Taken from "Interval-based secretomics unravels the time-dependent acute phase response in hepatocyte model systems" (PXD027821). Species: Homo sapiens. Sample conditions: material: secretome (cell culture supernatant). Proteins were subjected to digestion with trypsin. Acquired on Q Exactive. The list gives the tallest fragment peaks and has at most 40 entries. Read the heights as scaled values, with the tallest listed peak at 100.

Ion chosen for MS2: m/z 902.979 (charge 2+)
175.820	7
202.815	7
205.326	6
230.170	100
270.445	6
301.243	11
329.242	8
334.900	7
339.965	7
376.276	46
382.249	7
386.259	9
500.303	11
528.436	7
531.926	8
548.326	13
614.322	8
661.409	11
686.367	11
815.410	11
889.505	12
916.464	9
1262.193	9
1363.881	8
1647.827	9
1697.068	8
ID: [TMT6plex]-VGNGEETPMIGDK[TMT6plex] (prob. 99%)
PTMs: a TMT 6/10/11-plex tag on the N-terminus and a TMT 6/10/11-plex tag on K13
Chemical formula: C71[13C]8H131N17[15N]2O26S
Theoretical neutral mass: 1803.9442 Da
Explained intensity: 71%
Protein match: Peptidyl-prolyl cis-trans isomerase FKBP5 (FKBP5, Q13451)
Residues: 40-52
Protein's organism: Homo sapiens
Neutral mass: 1803.943 Da
Peak annotations:
- y1, 376.276
- y3, 548.326
- y4, 661.409
- y6, 889.505
- b1, 329.242
- b2, 386.259
- b3, 500.303
- b5, 686.367
- b6, 815.410
- b7, 916.464
- a1, 301.243
- intact tag, 230.170